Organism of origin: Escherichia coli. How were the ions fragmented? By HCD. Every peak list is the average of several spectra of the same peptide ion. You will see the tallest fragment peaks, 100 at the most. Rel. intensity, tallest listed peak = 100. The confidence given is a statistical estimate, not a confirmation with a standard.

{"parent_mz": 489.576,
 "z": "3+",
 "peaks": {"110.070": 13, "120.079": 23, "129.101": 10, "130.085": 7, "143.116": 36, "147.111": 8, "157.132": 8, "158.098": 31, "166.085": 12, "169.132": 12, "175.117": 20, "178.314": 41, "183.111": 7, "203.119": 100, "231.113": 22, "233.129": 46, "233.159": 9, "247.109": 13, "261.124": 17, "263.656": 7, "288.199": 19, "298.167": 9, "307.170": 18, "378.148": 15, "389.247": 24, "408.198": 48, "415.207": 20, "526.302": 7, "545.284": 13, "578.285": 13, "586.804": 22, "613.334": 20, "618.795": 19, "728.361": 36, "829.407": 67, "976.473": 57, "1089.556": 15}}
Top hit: MVM[Oxidation]LFTN[Deamidated]SHTIR
ID confidence: strong, 90%
Could also be: M[Oxidation]VMLFTN[Deamidated]SHTIR - very weak, 10%
Matched intensity: 72%
Protein match: Lysine--tRNA ligase (lysS, P0A8N3)
Location: 482-493
Taxon: Escherichia coli
Peak labels for the leading candidate: 175.117 (y1), 288.199 (y2), 389.247 (y3), 526.302 (y4), 263.656 (y4 2+), 613.334 (y5), 307.170 (y5 2+), 728.361 (y6), 829.407 (y7), 415.207 (y7 2+), 976.473 (y8), 1089.556 (y9), 545.284 (y9 2+), 618.795 (y10 2+), 231.113 (b2), 378.148 (b3), 298.167 (y5-H2O 2+), 586.804 (y10-CH4SO 2+), 203.119 (a2), 233.129 (internal M[Oxidation]L-CO), 247.109 (internal VM[Oxidation]), 261.124 (internal M[Oxidation]L), 110.070 (imm H), 120.079 (imm F)